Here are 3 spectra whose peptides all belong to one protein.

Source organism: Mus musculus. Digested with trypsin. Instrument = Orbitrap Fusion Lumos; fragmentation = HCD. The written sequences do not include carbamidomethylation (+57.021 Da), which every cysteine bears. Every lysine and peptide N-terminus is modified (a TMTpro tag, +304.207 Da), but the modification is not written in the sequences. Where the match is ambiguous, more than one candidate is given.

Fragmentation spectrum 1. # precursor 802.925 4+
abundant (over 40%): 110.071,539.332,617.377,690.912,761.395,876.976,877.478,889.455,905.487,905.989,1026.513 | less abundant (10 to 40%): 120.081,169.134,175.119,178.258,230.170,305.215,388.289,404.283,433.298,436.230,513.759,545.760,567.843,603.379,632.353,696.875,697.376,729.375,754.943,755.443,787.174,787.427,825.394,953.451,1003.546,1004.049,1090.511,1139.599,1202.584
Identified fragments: 175.119 y1, 436.230 y4, 825.394 y7, 953.451 y8, 1090.511 y9, 545.760 y9++, 539.332 b4++, 567.843 b5++, 617.377 b6++, 690.912 b7++, 754.943 b8++, 876.976 b10++, 905.487 b11++, 1003.546 b13++, 632.353 y6-CH4SO, 761.395 y7-CH4SO, 889.455 y8-CH4SO, 1026.513 y9-CH4SO, 513.759 y9-CH4SO++, 1139.599 y10-CH4SO, 110.071 immonium H, 120.081 immonium F, 305.215 tag ion, 755.443 b8++ M+1, 877.478 b10++ M+1, 905.989 b11++ M+1, 1004.049 b13++ M+1
Matches: {"QKPDGVFQEDGPVIHQEM[Oxidation]IGGFR": "99%"}

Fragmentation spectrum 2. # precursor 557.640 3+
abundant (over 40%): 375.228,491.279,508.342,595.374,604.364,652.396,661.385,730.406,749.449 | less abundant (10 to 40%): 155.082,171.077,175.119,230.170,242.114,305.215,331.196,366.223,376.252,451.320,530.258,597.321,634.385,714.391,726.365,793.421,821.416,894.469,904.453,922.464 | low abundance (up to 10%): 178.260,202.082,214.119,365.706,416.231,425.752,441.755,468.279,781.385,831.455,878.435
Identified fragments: 451.320 y1, 508.342 y2, 595.374 y3, 652.396 y4, 749.449 y5, 375.228 y5++, 425.752 y6++, 376.252 b1, 491.279 b2, 604.364 b3, 661.385 b4, 821.416 b5, 922.464 b6, 634.385 y4-H2O, 366.223 y5-H2O++, 904.453 b6-H2O, 793.421 a5, 894.469 a6, 155.082 internal-PG, 202.082 internal-GSG, 242.114 internal-PGS, 305.215 tag ion
Matches: {"ADIGCTPGSGK": "99%"}

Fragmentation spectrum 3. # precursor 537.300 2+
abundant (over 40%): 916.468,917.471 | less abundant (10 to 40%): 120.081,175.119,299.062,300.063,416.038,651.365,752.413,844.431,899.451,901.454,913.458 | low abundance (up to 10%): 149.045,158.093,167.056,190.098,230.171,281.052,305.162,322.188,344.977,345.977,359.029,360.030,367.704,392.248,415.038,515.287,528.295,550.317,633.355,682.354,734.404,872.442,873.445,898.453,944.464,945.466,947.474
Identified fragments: 175.119 y1, 322.188 y2, 682.354 y6, 392.248 b1, 550.317 b3, 651.365 b4, 752.413 b5, 158.093 y1-NH3, 305.162 y2-NH3, 633.355 b4-H2O, 734.404 b5-H2O, 528.295 p-H2O++, 120.081 immonium F
Matches: {"SSATTFR": "99%"}

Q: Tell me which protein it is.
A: Complement C3 (C3, P01027).